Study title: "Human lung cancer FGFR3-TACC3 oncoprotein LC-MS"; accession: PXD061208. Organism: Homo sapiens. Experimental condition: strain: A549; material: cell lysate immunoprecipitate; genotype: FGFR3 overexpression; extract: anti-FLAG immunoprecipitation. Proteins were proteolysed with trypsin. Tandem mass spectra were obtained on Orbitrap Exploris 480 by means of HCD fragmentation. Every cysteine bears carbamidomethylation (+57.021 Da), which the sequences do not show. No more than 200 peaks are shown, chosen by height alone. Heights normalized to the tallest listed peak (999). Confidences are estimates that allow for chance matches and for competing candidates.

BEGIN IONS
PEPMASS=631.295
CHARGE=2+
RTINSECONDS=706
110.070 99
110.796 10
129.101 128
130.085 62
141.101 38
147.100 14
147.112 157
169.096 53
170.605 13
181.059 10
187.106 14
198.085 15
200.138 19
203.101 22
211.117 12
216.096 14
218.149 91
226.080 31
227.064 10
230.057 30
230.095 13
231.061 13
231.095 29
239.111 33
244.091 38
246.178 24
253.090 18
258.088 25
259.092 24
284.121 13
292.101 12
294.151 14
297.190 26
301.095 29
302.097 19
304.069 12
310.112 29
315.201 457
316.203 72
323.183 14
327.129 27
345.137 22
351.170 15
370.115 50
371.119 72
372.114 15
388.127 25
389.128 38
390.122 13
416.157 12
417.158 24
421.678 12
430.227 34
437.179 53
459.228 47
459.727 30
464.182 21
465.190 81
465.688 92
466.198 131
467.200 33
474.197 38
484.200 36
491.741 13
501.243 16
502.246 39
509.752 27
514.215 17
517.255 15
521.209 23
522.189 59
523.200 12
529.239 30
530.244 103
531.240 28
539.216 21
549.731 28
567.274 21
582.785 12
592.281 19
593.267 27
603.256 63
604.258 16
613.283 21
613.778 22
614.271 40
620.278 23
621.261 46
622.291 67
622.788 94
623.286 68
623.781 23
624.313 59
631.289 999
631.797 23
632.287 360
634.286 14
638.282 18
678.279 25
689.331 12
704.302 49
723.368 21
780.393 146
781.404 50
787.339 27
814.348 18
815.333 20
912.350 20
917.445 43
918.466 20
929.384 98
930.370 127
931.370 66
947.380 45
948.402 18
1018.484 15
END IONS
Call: QDTHGVGHDPAK (confidence 99%)
Formula: C52H80N18O19; Intensity explained: 51%; Bond coverage: 10 of 11; From protein: G patch domain-containing protein 4 (GPATCH4, Q5T3I0); Position in protein: 47-58; Protein's organism: Homo sapiens; Order taken from the database: G7-H8
Fragment ions: Imm-H at 110.070, y1-18 at 129.101, y1-17 at 130.085, int. PA-28 at 141.101, y1 at 147.112, int. PA at 169.096, y2-18 at 200.138, int. TH-28 at 211.117, a2 at 216.096, y2 at 218.149, b2-18 at 226.080, b2-17 at 227.064, int. TH at 239.111, b2 at 244.091, int. HD at 253.090, int. DPA at 284.121, int. HGV at 294.151, y3-18 at 297.190, int. GHD at 310.112, y3 at 315.201, y3 isotope at 316.203, b3-18 at 327.129, b3 at 345.137, y4 at 430.227, y9^2 at 459.228, y9^2 isotope at 459.727, b4-18 at 464.182, b9-18^2 at 465.190, b9-17^2 at 465.688, b9^2 at 474.197, y10-17^2 at 501.243, y10^2 at 509.752, b10-17^2 at 514.215, b5-18 at 521.209, b5-17 at 522.189, b5 at 539.216, b11-17^2 at 549.731, y11^2 at 567.274, b6-18 at 620.278, b6-17 at 621.261, parent-18^2 at 622.291, parent-17^2 at 622.788, parent-17^2 isotope at 623.286, y6 at 624.313, b6 at 638.282, b7-17 at 678.279, y7 at 723.368, y8 at 780.393, b8-18 at 814.348, b8-17 at 815.333, y9 at 917.445, b9-18 at 929.384, b9-17 at 930.370, b9-17 isotope at 931.370, b9 at 947.380, y10 at 1018.484